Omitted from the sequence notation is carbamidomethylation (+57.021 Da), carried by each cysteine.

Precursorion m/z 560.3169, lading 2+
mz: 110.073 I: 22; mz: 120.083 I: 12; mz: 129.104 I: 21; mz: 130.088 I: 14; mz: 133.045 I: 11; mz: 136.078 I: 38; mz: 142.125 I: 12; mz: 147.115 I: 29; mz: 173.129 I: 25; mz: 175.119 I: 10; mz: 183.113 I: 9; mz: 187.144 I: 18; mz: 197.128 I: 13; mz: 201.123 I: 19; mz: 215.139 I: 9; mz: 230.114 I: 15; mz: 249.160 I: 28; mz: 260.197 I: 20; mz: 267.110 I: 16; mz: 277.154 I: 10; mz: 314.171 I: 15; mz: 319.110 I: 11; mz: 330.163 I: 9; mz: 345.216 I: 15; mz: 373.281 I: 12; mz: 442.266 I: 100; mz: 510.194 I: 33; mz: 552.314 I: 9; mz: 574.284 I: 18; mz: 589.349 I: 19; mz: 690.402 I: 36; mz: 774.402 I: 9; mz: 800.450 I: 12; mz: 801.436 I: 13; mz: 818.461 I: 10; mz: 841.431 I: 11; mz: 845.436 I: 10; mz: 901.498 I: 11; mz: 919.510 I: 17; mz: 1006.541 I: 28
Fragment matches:
* 147.115 = y1 +K
* 260.197 = y2 +L
* 373.281 = y3 +L
* 690.402 = y6 +TSE
* 818.461 = y7 +Q
* 919.510 = y8 +T
* 1006.541 = y9 +S
* 201.123 = b2 +IS
* 130.088 = y1-NH3
* 800.450 = y7-H2O
* 801.436 = y7-NH3
* 901.498 = y8-H2O
* 183.113 = b2-H2O
* 173.129 = a2
* 330.163 = internal-SEL
Candidates: {"ISTQTSELLK": 0.99}
Mods: none | Monoisotopic mass: 1118.6183 Da | Backbone bonds with an ion: 7 of 9 | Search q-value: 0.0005

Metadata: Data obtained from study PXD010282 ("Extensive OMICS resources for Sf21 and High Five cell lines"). Species listed for the study: Spodoptera frugiperda and Trichoplusia ni. Sample details: strain: Sf21; material: cells; extract: tryptic peptides, high pH reversed-phase prefractionated; method: MaxQuant Andromeda peak list, HCD FTMS. Peptides were generated by digestion with trypsin. Fragments with a clear isotope pattern were recalculated as singly charged ions.